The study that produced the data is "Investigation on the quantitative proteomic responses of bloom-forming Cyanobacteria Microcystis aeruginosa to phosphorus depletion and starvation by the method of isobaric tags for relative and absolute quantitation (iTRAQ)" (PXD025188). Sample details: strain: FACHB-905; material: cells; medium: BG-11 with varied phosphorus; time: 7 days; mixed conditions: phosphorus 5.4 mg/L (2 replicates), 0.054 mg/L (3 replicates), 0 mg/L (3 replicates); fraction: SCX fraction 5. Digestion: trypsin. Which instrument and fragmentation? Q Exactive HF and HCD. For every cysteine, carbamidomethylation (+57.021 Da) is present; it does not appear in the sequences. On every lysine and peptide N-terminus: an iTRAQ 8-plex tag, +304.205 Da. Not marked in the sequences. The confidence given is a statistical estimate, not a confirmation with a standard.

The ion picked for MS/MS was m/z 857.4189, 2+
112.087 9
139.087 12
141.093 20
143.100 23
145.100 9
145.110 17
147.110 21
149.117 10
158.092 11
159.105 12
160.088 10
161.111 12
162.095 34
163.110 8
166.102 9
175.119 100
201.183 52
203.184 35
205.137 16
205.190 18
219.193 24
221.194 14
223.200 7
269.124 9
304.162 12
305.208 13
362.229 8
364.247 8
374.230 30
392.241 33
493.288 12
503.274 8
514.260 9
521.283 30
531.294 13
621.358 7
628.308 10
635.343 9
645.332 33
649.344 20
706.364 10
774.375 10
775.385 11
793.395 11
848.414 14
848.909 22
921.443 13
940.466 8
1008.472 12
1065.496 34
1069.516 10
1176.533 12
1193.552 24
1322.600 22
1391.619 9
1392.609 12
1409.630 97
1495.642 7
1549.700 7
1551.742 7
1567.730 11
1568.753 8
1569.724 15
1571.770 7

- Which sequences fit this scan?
  SEQGSFENNLER
Posterior probability: 0.99

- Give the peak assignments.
  y1 +R at 175.119, y2 +E at 304.162, y4 +NL at 531.294, y5 +N at 645.332, y6 +E at 774.375, y7 +F at 921.443, y8 +S at 1008.472, y9 +G at 1065.496, y10 +Q at 1193.552, y11 +E at 1322.600, b1 +S at 392.241, b2 +E at 521.283, b3 +Q at 649.344, b4 +G at 706.364, b5 +S at 793.395, b6 +F at 940.466, b7 +E at 1069.516, y1-NH3 at 158.092, y4-NH3 at 514.260, y5-NH3 at 628.308, y10-NH3 at 1176.533, b2-H2O at 503.274, b5-H2O at 775.385, a1 at 364.247, a2 at 493.288, a3 at 621.358, precursor-H2O++ at 848.414, precursor-NH3++ at 848.909, immonium R-NH3 at 112.087